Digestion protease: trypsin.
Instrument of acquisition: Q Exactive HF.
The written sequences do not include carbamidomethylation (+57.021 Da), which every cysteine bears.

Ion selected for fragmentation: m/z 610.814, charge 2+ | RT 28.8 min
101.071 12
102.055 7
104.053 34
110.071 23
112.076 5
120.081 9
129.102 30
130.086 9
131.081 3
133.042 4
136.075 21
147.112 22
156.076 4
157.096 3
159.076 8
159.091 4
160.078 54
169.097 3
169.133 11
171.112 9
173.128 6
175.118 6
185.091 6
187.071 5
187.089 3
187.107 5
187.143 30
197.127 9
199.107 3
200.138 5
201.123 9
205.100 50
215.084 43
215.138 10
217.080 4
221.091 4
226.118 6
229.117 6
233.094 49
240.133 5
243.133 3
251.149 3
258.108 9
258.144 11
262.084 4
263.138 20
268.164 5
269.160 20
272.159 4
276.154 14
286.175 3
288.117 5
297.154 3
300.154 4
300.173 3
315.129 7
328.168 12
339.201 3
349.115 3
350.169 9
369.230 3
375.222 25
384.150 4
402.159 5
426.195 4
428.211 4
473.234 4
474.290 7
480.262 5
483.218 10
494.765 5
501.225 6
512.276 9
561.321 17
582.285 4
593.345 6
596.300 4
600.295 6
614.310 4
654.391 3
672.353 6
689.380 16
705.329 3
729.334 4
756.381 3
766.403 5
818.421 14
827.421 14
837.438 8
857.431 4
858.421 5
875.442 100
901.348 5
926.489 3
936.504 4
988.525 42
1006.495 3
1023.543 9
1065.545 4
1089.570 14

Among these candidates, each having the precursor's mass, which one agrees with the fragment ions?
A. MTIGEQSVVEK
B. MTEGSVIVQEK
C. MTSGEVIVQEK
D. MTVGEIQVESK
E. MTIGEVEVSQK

Answer: A
Matching b and y ions: 12 for A, 6 for B, 6 for C, 5 for D and 8 for E.

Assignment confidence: near certain
Ion assignments: {"147.11": "y1", "276.15": "y2", "375.22": "y3", "474.29": "y4", "561.32": "y5", "689.38": "y6", "818.42": "y7", "875.44": "y8", "988.53": "y9", "494.77": "y9^2+", "1089.57": "y10", "233.09": "b2", "129.10": "y1-18", "130.09": "y1-17", "258.14": "y2-18", "272.16": "y5-18^2+", "672.35": "y6-17", "857.43": "y8-18", "858.42": "y8-17", "215.08": "b2-18", "328.17": "b3-18", "205.10": "a2", "159.08": "int(GE-28)", "169.10": "int(SV-18)", "171.11": "int(IG)", "187.07": "int(GE)", "187.11": "int(SV)", "187.14": "int(TI-28)", "197.13": "int(TI-18)", "201.12": "int(VE-28)", "215.14": "int(TI)", "229.12": "int(VE)", "258.11": "int(EQ)", "268.16": "int(SVV-18)", "286.18": "int(SVV)", "300.15": "int(IGE)", "315.13": "int(GEQ)", "402.16": "int(GEQS)", "428.21": "int(IGEQ)", "101.07": "immonium Q", "102.06": "immonium E", "104.05": "immonium M"}